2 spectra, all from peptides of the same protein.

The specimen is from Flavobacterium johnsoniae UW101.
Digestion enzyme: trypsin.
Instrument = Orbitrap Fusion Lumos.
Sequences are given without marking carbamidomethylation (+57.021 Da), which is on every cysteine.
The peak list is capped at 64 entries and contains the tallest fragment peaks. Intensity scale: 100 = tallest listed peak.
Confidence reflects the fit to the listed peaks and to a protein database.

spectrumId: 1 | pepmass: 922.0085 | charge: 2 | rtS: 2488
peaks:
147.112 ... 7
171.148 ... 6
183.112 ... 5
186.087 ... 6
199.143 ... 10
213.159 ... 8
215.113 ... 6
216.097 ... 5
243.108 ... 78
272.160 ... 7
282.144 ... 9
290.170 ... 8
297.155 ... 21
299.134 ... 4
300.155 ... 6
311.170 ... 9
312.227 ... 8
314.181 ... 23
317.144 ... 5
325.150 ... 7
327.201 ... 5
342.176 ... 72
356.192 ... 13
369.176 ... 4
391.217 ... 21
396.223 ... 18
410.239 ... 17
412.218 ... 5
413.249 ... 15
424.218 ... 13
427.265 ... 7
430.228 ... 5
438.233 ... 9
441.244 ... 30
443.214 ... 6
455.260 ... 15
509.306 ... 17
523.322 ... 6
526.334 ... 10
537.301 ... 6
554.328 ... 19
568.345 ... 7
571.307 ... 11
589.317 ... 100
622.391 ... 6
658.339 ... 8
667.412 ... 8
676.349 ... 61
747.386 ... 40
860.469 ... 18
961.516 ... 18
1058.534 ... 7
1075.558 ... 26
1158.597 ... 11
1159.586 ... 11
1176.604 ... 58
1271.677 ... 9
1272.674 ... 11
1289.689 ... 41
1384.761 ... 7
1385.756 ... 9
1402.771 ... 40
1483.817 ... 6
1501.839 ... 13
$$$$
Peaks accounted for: 147.11 = y1 | 290.17 = y2 | 391.22 = y3 | 589.32 = y5 | 676.35 = y6 | 747.39 = y7 | 860.47 = y8 | 961.52 = y9 | 1075.56 = y10 | 1176.60 = y11 | 1289.69 = y12 | 1402.77 = y13 | 1501.84 = y14 | 243.11 = b3 | 342.18 = b4 | 441.24 = b5 | 554.33 = b6 | 667.41 = b7 | 272.16 = y2-18 | 571.31 = y5-18 | 658.34 = y6-18 | 1058.53 = y10-17 | 1158.60 = y11-18 | 1159.59 = y11-17 | 1271.68 = y12-18 | 1272.67 = y12-17 | 1384.76 = y13-18 | 1385.76 = y13-17 | 325.15 = b4-17 | 424.22 = b5-17 | 537.30 = b6-17 | 215.11 = a3 | 314.18 = a4 | 413.25 = a5 | 526.33 = a6 | 171.15 = int. VV-28 | 186.09 = int. GQ | 199.14 = int. VV | 213.16 = int. VL | 216.10 = int. TN | 282.14 = int. PTT-18 | 299.13 = int. TNT-18 | 300.16 = int. PTT | 312.23 = int. VVL | 317.14 = int. TNT | 327.20 = int. QVV | 430.23 = int. LTNT | 443.21 = int. PTTE[Methyl]
Candidates, best first:
#1 GGQVVLLTNTLASPTTE[Methyl]K (0.90)

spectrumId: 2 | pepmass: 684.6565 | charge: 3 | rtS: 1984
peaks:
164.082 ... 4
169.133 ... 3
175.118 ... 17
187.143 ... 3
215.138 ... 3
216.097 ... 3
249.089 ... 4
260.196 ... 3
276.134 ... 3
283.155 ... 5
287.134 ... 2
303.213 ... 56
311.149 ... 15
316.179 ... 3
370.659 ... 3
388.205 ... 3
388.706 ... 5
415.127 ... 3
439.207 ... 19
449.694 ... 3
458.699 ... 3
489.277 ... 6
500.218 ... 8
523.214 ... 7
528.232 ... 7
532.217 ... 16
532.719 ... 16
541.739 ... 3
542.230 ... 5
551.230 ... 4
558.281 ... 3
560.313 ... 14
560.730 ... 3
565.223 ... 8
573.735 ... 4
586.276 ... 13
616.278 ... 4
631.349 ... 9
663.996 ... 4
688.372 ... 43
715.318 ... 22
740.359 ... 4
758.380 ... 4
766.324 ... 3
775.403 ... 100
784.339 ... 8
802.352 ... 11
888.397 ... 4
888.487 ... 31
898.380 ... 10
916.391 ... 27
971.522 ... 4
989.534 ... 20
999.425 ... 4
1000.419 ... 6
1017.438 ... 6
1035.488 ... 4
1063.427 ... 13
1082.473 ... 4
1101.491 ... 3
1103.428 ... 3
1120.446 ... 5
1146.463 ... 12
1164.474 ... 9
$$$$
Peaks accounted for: 175.12 = y1 | 303.21 = y2 | 489.28 = y4 | 560.31 = y5 | 631.35 = y6 | 316.18 = y6^2 | 688.37 = y7 | 775.40 = y8 | 388.21 = y8^2 | 888.49 = y9 | 989.53 = y10 | 164.08 = b1 | 311.15 = b2 | 439.21 = b3 | 586.28 = b4 | 715.32 = b5 | 802.35 = b6 | 916.39 = b7 | 458.70 = b7^2 | 1063.43 = b8 | 532.22 = b8^2 | 1164.47 = b9 | 758.38 = y8-17 | 971.52 = y10-18 | 784.34 = b6-18 | 898.38 = b7-18 | 449.69 = b7-18^2 | 999.43 = b8-64 | 523.21 = b8-18^2 | 1146.46 = b9-18 | 573.74 = b9-18^2 | 283.16 = a2 | 558.28 = a4 | 888.40 = a7 | 187.14 = int. TL-28 | 215.14 = int. TL | 216.10 = int. SGA | 249.09 = int. M[Oxidation]T | 276.13 = int. FQ | 287.13 = int. SGAA | 532.72 = b8^2 isotope
Candidates, best first:
#1 [Delta:H(2)C(2)]-HFQFESNM[Oxidation]TLSGAAADKR (0.90)

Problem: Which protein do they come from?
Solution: 4Fe-4S ferredoxin, iron-sulfur binding domain protein (Fjoh_1635, A5FJF2).

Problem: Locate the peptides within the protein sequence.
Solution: GGQVVLLTNTLASPTTEK (179-196), HFQFESNMTLSGAAADKR (279-296).

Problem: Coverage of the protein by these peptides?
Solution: That is 36 of 1019 residues, so 4%.